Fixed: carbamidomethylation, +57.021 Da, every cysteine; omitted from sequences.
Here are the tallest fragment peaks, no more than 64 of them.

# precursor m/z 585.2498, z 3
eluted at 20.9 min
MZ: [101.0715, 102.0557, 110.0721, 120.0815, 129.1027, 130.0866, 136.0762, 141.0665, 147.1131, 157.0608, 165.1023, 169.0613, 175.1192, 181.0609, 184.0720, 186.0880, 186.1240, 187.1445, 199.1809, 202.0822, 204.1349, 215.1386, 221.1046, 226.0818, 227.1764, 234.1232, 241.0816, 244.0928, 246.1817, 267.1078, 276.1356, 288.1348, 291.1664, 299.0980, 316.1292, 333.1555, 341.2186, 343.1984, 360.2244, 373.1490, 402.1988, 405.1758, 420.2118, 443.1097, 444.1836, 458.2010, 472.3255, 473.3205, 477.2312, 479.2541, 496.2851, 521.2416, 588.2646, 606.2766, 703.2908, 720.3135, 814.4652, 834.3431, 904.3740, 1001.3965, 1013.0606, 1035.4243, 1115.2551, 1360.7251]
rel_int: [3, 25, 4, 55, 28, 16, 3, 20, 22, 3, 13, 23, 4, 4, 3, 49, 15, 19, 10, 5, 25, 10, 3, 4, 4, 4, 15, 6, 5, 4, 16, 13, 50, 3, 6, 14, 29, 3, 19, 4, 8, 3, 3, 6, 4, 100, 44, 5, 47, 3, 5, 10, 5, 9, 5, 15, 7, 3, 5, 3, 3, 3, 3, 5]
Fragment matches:
120.0815  imm(F)
291.1664  y3
186.0880  b2
477.2312  y5
129.1027  y1-H2O
102.0557  imm(E)
204.1349  y2
169.0613  b2-NH3
147.1131  y1
130.0866  y1-NH3
276.1356  int FQ
186.1240  y2-H2O
720.3135  y7
333.1555  b3
606.2766  y6
402.1988  y4-H2O
244.0928  int EN
316.1292  b3-NH3
588.2646  y6-H2O
904.3740  y9-NH3
703.2908  y7-NH3
202.0822  int NS
226.0818  int EN-H2O
444.1836  b4-NH3
1035.4243  y10
101.0715  imm(Q)
420.2118  y4
184.0720  int NS-H2O
405.1758  int FQE
Matches:
- ANFQEENSNNEGESGK	99%
PTMs: none
Chemical formula: C69H104N22O32
Theoretical neutral mass: 1752.7187 Da
Precursor mass error: +5.1 ppm
Intensity explained: 55%
Bonds covered: 10 of 15
Precursor neutral mass: 1752.728 Da
Residues whose order the peaks leave open: A1-N2, Q4-E6, N7-N9

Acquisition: Experimental condition: material: cell pellet. The protease used was trypsin. Mass spectrometer: Q Exactive.